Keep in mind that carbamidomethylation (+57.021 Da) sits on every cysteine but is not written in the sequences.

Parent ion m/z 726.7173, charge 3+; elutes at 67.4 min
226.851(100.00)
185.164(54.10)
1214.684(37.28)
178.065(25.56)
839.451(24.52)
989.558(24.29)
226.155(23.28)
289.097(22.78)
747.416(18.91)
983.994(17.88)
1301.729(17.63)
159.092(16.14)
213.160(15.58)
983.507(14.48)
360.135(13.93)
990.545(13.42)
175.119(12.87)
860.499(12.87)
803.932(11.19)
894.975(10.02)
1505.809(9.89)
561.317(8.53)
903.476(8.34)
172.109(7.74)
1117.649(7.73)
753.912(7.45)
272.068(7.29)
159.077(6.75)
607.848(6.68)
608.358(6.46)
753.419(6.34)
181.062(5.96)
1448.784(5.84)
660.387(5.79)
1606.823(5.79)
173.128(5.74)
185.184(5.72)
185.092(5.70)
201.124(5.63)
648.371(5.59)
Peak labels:
175.119	y1
561.317	y4
660.387	y5
747.416	y6
860.499	y7
989.558	y8
1117.649	y9
1214.684	y10
607.848	y10++
1301.729	y11
1448.784	y12
1505.809	y13
753.419	y13++
803.932	y14++
839.451	y15++
903.476	y16++
983.507	y17++
213.160	b2
894.975	y16-NH3++
185.164	a2
159.077	int TG
173.128	int IS-CO
185.092	int SP
201.124	int IS
226.155	int PK
289.097	int CQ
360.135	int CQA
159.092	imm(W)
Candidates, best first: {"LVCQATGFSPKEISVSWLR": "99%"}
Backbone bonds with an ion: 15 of 18
Neutral mass: 2177.130 Da
Residues whose order the peaks leave open: L1-V2, S16-L18

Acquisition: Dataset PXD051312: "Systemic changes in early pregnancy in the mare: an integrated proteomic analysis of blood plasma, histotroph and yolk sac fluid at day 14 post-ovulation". The sample is from Equus caballus. Experimental condition: health: non-pregnant; time: day 14 post-ovulation. The proteins underwent trypsin digestion. Frag. method: HCD.